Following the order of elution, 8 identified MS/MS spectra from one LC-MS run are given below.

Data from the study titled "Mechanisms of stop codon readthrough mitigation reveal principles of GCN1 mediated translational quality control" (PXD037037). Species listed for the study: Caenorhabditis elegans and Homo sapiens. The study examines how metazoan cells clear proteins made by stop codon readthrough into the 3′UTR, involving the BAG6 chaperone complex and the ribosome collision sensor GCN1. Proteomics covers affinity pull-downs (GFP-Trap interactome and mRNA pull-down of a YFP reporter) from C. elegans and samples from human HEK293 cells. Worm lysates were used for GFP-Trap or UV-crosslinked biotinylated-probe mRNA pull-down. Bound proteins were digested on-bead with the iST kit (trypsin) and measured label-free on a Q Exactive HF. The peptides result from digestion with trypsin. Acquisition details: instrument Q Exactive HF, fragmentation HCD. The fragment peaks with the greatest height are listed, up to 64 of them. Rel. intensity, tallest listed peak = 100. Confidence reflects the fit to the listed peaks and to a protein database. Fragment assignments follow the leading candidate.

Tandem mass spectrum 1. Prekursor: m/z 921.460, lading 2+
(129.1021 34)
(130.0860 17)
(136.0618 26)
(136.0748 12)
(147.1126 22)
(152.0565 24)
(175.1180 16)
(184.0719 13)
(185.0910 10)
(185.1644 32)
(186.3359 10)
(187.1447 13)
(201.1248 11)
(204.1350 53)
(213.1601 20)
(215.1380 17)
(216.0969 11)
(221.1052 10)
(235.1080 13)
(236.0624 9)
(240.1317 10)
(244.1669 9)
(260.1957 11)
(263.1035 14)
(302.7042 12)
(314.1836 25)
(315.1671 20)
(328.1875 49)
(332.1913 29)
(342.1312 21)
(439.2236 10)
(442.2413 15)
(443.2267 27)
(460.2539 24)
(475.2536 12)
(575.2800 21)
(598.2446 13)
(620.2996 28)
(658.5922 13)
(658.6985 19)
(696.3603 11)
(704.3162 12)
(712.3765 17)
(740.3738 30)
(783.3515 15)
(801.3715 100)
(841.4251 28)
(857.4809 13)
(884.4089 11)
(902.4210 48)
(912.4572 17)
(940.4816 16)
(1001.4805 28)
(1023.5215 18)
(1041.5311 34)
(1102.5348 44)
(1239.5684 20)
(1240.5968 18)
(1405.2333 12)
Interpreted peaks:
* 147.1126 = y1 +K
* 204.1350 = y2 +G
* 332.1913 = y3 +Q
* 460.2539 = y4 +Q
* 575.2800 = y5 +D
* 704.3162 = y6 +E
* 801.3715 = y7 +P
* 902.4210 = y8 +T
* 1001.4805 = y9 +V
* 1102.5348 = y10 +T
* 620.2996 = y11(2+) +H
* 213.1601 = b2 +VL
* 328.1875 = b3 +D
* 475.2536 = b4 +F
* 740.3738 = b6 +QH
* 841.4251 = b7 +T
* 940.4816 = b8 +V
* 1041.5311 = b9 +T
* 129.1021 = y1-H2O
* 130.0860 = y1-NH3
* 314.1836 = y3-H2O
* 315.1671 = y3-NH3
* 442.2413 = y4-H2O
* 443.2267 = y4-NH3
* 783.3515 = y7-H2O
* 884.4089 = y8-H2O
* 1023.5215 = b9-H2O
* 185.1644 = a2
* 712.3765 = a6
* 912.4572 = prec-H2O(2+)
* 201.1248 = int TV
* 235.1080 = int DF-CO
* 263.1035 = int DF
* 342.1312 = int PED
* 598.2446 = int PEDQQ
Peptide call: VLDFQHTVTPEDQQGK (confidence 0.99)

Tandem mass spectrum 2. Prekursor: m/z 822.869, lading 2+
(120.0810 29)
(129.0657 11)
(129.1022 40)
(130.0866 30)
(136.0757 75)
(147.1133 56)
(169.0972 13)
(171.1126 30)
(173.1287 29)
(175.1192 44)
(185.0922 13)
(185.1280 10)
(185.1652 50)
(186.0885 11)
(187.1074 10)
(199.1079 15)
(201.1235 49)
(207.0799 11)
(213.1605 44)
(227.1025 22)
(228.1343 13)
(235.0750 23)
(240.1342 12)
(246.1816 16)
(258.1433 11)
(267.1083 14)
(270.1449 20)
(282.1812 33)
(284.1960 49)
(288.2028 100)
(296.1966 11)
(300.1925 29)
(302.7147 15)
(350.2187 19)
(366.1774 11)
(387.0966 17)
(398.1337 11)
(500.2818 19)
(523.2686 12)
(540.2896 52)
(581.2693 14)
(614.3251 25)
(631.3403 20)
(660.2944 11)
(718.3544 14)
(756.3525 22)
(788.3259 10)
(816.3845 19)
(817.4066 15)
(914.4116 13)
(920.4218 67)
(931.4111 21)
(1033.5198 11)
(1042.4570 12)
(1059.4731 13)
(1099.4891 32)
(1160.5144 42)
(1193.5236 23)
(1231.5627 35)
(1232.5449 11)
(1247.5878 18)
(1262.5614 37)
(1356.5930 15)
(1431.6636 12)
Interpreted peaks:
* 147.1133 = y1 +K
* 246.1816 = y2 +V
* 1247.5878 = y11
* 235.0750 = b2 +M[Oxidation]S
* 398.1337 = b3 +Y
* 129.1022 = y1-H2O
* 130.0866 = y1-NH3
* 207.0799 = a2
* 136.0757 = imm. Y
Peptide call: M[Oxidation]SYGDGQC[Carbamidomethyl]ELEIVK (confidence 0.90)
Another precursor seems to contribute: VLSLATQDSDNPDLR [z=2] - y1 175.1192, b2 213.1605, y2 288.2028, b3 300.1925, y4 500.2818, y5 614.3251, y7 816.3845, y8 931.4111, y9 1059.4731, y10 1160.5144, y11 1231.5627, y13 1431.6636

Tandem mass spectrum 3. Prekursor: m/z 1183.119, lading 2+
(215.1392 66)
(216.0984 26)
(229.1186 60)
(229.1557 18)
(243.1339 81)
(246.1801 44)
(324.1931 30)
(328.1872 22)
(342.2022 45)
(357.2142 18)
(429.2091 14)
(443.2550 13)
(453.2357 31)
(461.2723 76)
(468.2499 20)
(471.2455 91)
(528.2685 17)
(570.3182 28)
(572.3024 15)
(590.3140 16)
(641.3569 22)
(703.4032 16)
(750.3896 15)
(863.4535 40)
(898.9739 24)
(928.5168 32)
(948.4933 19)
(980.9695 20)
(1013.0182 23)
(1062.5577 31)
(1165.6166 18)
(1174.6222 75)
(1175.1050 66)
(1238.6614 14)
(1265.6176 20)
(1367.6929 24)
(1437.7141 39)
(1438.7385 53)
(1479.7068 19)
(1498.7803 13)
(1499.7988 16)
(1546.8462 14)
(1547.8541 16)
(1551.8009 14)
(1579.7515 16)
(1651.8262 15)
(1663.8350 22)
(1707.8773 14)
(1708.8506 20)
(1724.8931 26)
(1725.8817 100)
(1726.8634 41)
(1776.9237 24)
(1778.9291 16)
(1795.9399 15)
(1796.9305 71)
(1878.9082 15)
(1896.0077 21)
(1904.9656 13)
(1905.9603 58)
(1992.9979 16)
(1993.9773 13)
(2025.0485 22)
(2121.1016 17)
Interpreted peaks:
* 246.1801 = y2 +VK
* 461.2723 = y4 +SQ
* 590.3140 = y5 +E
* 703.4032 = y6 +L
* 928.5168 = y8 +PQ
* 1498.7803 = y13
* 1724.8931 = y15 +PE
* 1795.9399 = y16 +A
* 243.1339 = b2 +EI
* 342.2022 = b3 +V
* 471.2455 = b4 +E
* 570.3182 = b5 +V
* 641.3569 = b6 +A
* 1437.7141 = b13
* 1904.9656 = b17
* 229.1557 = y2-NH3
* 357.2142 = y3-NH3
* 443.2550 = y4-H2O
* 572.3024 = y5-H2O
* 1707.8773 = y15-NH3
* 324.1931 = b3-H2O
* 453.2357 = b4-H2O
* 948.4933 = b9-H2O
* 215.1392 = a2
* 1174.6222 = prec-NH3(2+)
* 216.0984 = int SQ
* 229.1186 = int VE
* 328.1872 = int VEV
Peptide call: EIVEVAPEVRDEAPQLESQVK (confidence 0.99)

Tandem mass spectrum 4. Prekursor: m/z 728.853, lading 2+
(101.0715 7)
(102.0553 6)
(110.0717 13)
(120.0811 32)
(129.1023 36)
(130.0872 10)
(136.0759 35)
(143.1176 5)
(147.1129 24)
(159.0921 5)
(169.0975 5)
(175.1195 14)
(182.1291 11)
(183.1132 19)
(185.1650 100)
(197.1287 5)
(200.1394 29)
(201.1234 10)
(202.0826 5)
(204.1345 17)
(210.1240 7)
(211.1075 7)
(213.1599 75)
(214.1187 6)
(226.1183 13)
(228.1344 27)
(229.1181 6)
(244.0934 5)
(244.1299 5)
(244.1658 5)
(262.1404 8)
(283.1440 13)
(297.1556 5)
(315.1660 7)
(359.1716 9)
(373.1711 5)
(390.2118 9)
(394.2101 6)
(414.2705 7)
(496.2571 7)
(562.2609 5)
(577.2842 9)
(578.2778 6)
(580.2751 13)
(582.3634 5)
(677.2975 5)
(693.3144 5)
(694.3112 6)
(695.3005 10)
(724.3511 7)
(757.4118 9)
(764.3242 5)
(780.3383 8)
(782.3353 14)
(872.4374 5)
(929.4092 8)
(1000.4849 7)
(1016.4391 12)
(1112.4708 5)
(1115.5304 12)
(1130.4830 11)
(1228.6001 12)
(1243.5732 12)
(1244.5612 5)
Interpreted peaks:
* 147.1129 = y1 +K
* 262.1404 = y2 +D
* 724.3511 = y6
* 244.1299 = b2 +DK
* 129.1023 = y1-H2O
* 130.0872 = y1-NH3
* 373.1711 = y3-H2O
* 226.1183 = b2-H2O
* 102.0553 = imm. E
* 120.0811 = imm. F
Peptide call: DKNDFISFVEDK (confidence 0.90)

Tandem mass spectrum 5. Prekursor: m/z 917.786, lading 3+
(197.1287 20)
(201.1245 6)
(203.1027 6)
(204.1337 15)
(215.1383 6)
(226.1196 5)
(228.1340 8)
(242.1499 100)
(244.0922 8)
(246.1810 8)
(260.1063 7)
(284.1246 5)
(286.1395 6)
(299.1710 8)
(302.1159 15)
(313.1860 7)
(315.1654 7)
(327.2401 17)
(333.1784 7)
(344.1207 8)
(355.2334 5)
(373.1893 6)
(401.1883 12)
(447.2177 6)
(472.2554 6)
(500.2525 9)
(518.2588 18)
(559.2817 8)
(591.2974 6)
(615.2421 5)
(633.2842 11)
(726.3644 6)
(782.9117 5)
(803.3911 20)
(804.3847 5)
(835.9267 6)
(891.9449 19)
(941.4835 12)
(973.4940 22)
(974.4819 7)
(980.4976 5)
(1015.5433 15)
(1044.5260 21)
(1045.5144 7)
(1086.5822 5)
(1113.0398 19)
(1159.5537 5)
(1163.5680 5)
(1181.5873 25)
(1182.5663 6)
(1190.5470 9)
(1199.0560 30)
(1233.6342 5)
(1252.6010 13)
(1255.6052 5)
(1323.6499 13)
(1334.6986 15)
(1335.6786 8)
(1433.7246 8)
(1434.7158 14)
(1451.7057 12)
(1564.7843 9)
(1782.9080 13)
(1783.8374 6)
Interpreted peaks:
* 204.1337 = y2 +GK
* 333.1784 = y3 +E
* 447.2177 = y4 +N
* 518.2588 = y5 +A
* 633.2842 = y6 +D
* 803.3911 = y8 +GI
* 973.4940 = y10 +GI
* 1044.5260 = y11 +A
* 1181.5873 = y12 +H
* 591.2974 = y12(2+)
* 1323.6499 = y14 +AA
* 1451.7057 = y15 +Q
* 726.3644 = y15(2+)
* 1564.7843 = y16 +I
* 782.9117 = y16(2+)
* 1782.9080 = y18 +SM
* 891.9449 = y18(2+)
* 941.4835 = y19(2+) +V
* 1113.0398 = y23(2+)
* 1199.0560 = y25(2+) +GD
* 1255.6052 = y26(2+) +I
* 242.1499 = b3 +VAA
* 355.2334 = b4 +I
* 315.1654 = y3-H2O
* 500.2525 = y5-H2O
* 1163.5680 = y12-H2O
* 1433.7246 = y15-H2O
* 1434.7158 = y15-NH3
* 1190.5470 = y25-NH3(2+)
* 327.2401 = a4
* 228.1340 = int GIG
* 244.0922 = int NE
* 286.1395 = int IGD
* 299.1710 = int AGIG
* 313.1860 = int IQA
* 344.1207 = int DGGN
* 373.1893 = int MIQ
Peptide call: VAAIGDGGNDVSMIQAAHAGIGIDANEGK (confidence 0.99)

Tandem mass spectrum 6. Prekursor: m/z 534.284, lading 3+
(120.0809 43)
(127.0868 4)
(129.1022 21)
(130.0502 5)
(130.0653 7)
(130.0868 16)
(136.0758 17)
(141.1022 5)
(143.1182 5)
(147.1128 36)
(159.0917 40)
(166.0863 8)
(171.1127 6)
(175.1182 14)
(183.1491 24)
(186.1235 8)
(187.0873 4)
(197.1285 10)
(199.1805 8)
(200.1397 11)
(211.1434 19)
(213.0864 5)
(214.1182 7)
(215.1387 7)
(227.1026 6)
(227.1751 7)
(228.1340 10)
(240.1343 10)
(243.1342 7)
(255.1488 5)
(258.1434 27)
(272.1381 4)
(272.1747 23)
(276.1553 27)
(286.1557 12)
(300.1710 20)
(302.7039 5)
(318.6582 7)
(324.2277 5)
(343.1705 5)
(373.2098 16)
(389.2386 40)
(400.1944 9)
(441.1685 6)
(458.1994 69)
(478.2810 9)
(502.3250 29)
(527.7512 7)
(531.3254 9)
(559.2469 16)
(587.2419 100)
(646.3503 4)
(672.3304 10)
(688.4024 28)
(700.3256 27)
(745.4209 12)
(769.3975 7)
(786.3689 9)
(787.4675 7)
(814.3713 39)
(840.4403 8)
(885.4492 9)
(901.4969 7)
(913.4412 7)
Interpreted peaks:
* 147.1128 = y1 +K
* 276.1553 = y2 +E
* 389.2386 = y3 +L
* 502.3250 = y4 +I
* 688.4024 = y5 +W
* 787.4675 = y6 +V
* 272.1381 = b2 +RD
* 343.1705 = b3 +A
* 458.1994 = b4 +D
* 587.2419 = b5 +E
* 700.3256 = b6 +L
* 814.3713 = b7 +N
* 913.4412 = b8 +V
* 129.1022 = y1-H2O
* 130.0868 = y1-NH3
* 258.1434 = y2-H2O
* 441.1685 = b4-NH3
* 559.2469 = a5
* 672.3304 = a6
* 786.3689 = a7
* 186.1235 = int NV-CO
* 199.1805 = int IL-CO
* 200.1397 = int LN-CO
* 214.1182 = int NV
* 215.1387 = int EL-CO
* 227.1751 = int IL
* 228.1340 = int LN
* 243.1342 = int EL
* 272.1747 = int WI-CO
* 286.1557 = int VW
* 300.1710 = int WI
* 400.1944 = int NVW
* 159.0917 = imm. W
Peptide call: RDADELNVWILEK (confidence 0.99)

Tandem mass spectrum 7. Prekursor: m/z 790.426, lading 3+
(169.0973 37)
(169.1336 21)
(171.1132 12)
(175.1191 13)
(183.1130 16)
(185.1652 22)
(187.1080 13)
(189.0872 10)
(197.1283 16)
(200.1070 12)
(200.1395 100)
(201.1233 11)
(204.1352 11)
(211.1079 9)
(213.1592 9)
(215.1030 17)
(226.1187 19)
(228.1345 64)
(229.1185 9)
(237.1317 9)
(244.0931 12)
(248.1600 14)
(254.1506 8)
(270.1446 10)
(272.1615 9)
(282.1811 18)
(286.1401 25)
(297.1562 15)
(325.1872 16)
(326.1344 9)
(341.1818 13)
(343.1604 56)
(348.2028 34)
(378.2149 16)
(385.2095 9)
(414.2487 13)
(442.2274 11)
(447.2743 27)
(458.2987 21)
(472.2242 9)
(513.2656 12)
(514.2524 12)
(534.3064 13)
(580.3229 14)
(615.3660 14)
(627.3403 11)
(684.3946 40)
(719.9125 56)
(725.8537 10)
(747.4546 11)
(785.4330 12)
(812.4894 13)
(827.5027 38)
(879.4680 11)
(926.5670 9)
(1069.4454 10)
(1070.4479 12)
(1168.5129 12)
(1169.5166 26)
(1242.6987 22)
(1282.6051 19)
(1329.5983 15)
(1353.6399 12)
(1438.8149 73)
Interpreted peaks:
* 248.1600 = y2 +TK
* 458.2987 = y4 +PI
* 684.3946 = y6 +PE
* 812.4894 = y7 +K
* 1242.6987 = y11
* 1438.8149 = y13 +PV
* 719.9125 = y13(2+)
* 785.4330 = y14(2+) +M
* 879.4680 = y16(2+) +TS
* 228.1345 = b2 +NI
* 343.1604 = b3 +D
* 442.2274 = b4 +V
* 513.2656 = b5 +A
* 211.1079 = b2-NH3
* 326.1344 = b3-NH3
* 200.1395 = a2
* 169.0973 = int VS-H2O
* 169.1336 = int PV-CO
* 171.1132 = int VA
* 183.1130 = int VT-H2O
* 187.1080 = int VS
* 189.0872 = int TS
* 197.1283 = int PV
* 201.1233 = int VT
* 215.1030 = int DV
* 229.1185 = int ID
* 254.1506 = int AVT-H2O
* 272.1615 = int AVT
* 286.1401 = int DVA
* 385.2095 = int DVAV
* 514.2524 = int PVSTE
Peptide call: NIDVAVTSMPVSTEIKPEPITK (confidence 0.99)

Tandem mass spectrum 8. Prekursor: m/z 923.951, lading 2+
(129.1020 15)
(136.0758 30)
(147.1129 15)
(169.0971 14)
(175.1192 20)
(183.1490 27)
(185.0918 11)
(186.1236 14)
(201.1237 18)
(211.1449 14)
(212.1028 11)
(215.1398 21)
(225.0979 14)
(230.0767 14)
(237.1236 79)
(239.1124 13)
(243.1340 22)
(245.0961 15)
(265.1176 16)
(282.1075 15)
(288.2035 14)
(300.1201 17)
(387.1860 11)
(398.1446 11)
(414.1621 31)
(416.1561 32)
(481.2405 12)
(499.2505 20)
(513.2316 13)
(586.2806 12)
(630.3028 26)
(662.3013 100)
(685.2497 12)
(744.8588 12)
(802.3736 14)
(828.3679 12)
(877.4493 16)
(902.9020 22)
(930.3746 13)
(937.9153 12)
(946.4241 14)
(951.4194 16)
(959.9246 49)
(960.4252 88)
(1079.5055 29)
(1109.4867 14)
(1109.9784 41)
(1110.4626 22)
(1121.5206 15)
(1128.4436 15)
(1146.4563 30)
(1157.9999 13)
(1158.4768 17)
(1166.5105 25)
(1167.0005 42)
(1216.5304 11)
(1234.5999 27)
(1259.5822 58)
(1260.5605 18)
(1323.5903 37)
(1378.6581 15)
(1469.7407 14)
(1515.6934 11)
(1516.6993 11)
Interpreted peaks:
* 175.1192 = y1 +R
* 288.2035 = y2 +L
* 877.4493 = y7
* 1079.5055 = y9 +SD
* 1323.5903 = y11 +PM[Oxidation]
* 662.3013 = y11(2+)
* 243.1340 = b2 +EL
* 630.3028 = y11-CH4SO(2+)
* 1469.7407 = y13-CH4SO
* 1516.6993 = y13-NH3
* 215.1398 = a2
Peptide call: ELAPLPM[Oxidation]SDMTVEELR (confidence 0.90)